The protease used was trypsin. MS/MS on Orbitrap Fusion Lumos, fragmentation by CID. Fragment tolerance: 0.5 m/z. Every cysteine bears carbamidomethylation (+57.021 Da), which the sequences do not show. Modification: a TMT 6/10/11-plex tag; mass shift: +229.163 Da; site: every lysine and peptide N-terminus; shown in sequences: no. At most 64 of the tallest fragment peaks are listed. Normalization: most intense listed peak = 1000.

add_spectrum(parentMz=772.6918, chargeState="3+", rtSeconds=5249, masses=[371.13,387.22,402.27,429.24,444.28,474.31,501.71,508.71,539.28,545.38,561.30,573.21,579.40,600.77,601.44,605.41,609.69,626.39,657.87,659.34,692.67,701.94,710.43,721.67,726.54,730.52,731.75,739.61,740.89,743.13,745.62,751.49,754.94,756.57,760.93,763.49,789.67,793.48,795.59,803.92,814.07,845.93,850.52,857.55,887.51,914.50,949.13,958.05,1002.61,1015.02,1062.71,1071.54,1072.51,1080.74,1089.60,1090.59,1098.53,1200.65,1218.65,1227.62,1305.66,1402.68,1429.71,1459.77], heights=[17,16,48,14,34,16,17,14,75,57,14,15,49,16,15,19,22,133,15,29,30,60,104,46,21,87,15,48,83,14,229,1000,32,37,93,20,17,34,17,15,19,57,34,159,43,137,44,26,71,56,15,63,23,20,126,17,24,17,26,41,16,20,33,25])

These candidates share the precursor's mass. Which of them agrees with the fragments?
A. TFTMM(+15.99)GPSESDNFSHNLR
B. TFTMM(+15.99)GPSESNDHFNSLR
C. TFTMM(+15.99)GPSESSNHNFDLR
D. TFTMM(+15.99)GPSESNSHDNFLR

Which one? A, TFTMM(+15.99)GPSESDNFSHNLR.

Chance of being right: 0.85
Competing matches: TFTM(+15.99)MGPSESDNFSHNLR (0.15)
Peak labels, taking the likeliest candidate:
857.55: b5+
914.50: b6+
626.39: y5+
1089.60: y9+
710.43: b4+
730.52: y13++
539.28: y4+
1002.61: y8+
701.94: y12++
845.93: b13++
545.38: y9++
1015.02: b16++
579.40: b3+
402.27: y3+
949.13: b15-H2O++
887.51: y7+
1227.62: b9+
444.28: y7++
1429.71: b11+
958.05: b15++
1218.65: y10+
1459.77: y13+
1098.53: b8+
609.69: y10++
763.49: b12-H2O++
1402.68: y12+
1090.59: y9+ iso1
1305.66: y11+